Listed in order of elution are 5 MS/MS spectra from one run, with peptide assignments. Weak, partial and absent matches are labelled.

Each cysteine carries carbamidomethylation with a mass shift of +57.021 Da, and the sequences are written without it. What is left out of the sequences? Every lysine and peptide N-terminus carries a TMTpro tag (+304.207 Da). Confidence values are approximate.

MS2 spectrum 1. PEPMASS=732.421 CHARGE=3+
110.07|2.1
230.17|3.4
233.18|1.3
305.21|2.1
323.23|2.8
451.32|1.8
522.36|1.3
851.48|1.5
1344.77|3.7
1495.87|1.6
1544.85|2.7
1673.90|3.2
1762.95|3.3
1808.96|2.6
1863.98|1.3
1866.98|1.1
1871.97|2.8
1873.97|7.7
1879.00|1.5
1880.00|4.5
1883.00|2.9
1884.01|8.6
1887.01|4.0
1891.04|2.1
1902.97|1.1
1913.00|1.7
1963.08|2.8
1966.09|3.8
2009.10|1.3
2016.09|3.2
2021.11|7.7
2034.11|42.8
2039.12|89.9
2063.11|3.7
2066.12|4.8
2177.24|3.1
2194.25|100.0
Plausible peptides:
* KQQSLEAEEAK plus a sodium ion in place of a proton (+21.982 Da), site not determined (prob. 0.40)
Peak labels: tag ion at 305.21 | y1 at 451.32 | y2 at 522.36 | y5 at 851.48 | b6 at 1344.77 | b8 at 1544.85 | b9 at 1673.90

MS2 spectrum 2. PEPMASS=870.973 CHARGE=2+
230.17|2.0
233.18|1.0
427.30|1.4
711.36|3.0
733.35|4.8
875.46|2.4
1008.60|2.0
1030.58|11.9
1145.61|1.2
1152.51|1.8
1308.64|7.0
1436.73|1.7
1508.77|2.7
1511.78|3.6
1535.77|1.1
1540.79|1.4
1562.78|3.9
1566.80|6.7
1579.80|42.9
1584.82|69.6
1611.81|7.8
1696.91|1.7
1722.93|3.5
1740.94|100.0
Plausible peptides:
* GAYDAQGTLSK, carrying a sodium ion in place of a proton (+21.982 Da) at an undetermined site (prob. 0.40)
Peak labels: b4 at 733.35 | y7 at 1008.60 | y8 at 1145.61 | precursor at 1740.94

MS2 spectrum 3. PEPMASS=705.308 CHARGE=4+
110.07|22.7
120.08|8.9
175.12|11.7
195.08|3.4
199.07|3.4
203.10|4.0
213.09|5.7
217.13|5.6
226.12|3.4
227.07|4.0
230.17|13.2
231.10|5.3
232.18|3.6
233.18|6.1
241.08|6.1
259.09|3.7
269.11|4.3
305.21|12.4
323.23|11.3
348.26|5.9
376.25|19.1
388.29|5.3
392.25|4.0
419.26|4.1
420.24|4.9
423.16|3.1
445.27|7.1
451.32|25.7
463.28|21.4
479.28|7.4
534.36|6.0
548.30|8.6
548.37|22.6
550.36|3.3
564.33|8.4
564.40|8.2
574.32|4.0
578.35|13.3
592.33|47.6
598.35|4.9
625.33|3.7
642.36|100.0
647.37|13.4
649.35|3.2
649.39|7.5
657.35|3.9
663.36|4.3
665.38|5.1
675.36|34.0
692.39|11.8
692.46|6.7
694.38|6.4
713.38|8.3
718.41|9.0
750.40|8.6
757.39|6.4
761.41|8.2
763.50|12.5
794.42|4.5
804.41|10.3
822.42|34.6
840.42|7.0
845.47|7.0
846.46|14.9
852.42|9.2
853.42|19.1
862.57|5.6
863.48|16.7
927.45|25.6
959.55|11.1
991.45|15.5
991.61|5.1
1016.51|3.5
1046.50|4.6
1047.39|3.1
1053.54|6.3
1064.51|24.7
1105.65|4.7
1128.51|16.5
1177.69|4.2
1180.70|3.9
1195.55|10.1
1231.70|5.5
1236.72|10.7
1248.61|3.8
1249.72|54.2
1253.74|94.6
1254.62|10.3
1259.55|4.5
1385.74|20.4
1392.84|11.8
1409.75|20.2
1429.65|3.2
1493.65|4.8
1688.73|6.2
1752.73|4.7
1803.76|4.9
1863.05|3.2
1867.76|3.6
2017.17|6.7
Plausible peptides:
* ASETEEN(deam)GSDSFMHSM(ox)DPQLER (prob. 0.90)
Molecular formula: C108[13C]7H177N29[15N]2O47S2
Order not fixed by the main ion series: T4-E5, G8-D10, S11-F12, S15-M16, P18-E21
Peak labels: H immonium at 110.07 | F immonium at 120.08 | y1 at 175.12 | tag ion at 305.21 | a1 at 348.26 | b1 at 376.25 | b2-H2O at 445.27 | b2 at 463.28 | a3 at 564.33 | b3-H2O at 574.32 | b3 at 592.33 | y5-NH3 at 625.33 | y5 at 642.36 | b4-H2O at 675.36 | y6 at 757.39 | a5 at 794.42 | b5-H2O at 804.41 | b5 at 822.42 | y7-CH4SO at 840.42 | y8-CH4SO at 927.45 | y8 at 991.45 | y9-CH4SO at 1064.51 | y9 at 1128.51 | y10-CH4SO at 1195.55 | y10 at 1259.55 | y12-CH4SO at 1429.65 | y12 at 1493.65 | y15-CH4SO at 1688.73 | y15 at 1752.73 | y16-CH4SO at 1803.76 | y16 at 1867.76

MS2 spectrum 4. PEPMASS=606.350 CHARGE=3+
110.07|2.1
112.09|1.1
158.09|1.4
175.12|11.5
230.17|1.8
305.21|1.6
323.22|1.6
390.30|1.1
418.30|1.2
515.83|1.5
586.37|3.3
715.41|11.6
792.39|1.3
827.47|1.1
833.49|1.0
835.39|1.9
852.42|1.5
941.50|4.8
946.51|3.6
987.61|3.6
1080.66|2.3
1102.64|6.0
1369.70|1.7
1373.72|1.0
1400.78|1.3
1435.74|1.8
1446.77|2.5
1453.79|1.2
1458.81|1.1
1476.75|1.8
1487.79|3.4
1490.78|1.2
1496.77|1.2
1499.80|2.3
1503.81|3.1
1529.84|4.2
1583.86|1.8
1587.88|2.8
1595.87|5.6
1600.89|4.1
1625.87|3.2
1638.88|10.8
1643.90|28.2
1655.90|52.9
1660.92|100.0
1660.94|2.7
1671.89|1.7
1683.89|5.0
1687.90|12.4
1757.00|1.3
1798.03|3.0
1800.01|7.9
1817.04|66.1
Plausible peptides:
* LKDDEVAQLR with a sodium ion in place of a proton (+21.982 Da) (unlocalised) (prob. 0.40)
Peak labels: R-NH3 immonium at 112.09 | y1-NH3 at 158.09 | y1 at 175.12 | tag ion at 305.21 | a1 at 390.30 | b1 at 418.30 | y5 at 586.37 | y6 at 715.41 | y7-NH3 at 835.39 | y7 at 852.42 | b4 at 1102.64 | b8 at 1529.84 | precursor at 1817.04

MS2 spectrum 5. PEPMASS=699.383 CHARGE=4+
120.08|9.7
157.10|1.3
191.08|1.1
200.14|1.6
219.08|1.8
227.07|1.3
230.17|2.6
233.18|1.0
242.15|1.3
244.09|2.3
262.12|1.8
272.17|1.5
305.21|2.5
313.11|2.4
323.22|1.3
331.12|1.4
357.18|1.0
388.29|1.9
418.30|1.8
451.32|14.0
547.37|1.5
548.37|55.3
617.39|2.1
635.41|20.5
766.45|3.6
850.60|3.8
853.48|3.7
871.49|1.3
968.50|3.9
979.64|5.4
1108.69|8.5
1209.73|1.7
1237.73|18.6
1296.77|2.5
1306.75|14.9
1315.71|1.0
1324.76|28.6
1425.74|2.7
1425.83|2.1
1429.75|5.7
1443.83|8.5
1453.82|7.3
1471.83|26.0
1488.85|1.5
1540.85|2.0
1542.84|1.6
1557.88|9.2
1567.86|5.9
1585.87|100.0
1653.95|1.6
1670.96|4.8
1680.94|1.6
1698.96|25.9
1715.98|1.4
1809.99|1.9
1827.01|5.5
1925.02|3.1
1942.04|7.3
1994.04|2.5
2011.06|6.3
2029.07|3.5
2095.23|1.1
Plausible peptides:
* LKEEESFNIQN(deam)SMSPK (prob. 0.99)
Molecular formula: C104[13C]21H203N23[15N]6O39S
Order not fixed by the main ion series: none
Peak labels: F immonium at 120.08 | internal SM-CO at 191.08 | internal SM at 219.08 | internal IQ at 242.15 | internal QN(deam) at 244.09 | internal FN at 262.12 | tag ion at 305.21 | internal QN(deam)S-H2O at 313.11 | internal QN(deam)S at 331.12 | internal IQN(deam) at 357.18 | b1 at 418.30 | y1 at 451.32 | y2 at 548.37 | y3-H2O at 617.39 | y3 at 635.41 | y4 at 766.45 | b2 at 850.60 | y5 at 853.48 | y6 at 968.50 | b3 at 979.64 | b4 at 1108.69 | a5 at 1209.73 | b5 at 1237.73 | a6 at 1296.77 | b6-H2O at 1306.75 | b6 at 1324.76 | a7 at 1443.83 | b7-H2O at 1453.82 | b7 at 1471.83 | a8 at 1557.88 | b8-H2O at 1567.86 | b8 at 1585.87 | a9 at 1670.96 | b9-H2O at 1680.94 | b9 at 1698.96 | b10-NH3 at 1809.99 | b10 at 1827.01 | b11-NH3 at 1925.02 | b11 at 1942.04 | b12-H2O at 2011.06 | b12 at 2029.07

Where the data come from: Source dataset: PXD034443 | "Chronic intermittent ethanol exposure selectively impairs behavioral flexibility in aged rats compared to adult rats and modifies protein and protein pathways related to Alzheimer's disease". Source organism: Rattus norvegicus. Recorded for this sample: material: hippocampus; time: young adult (8 weeks old at start); tmt mix: ethanol gavage and water gavage rats; fraction: 2. Proteins were cut into peptides with trypsin. Recorded on Q Exactive HF.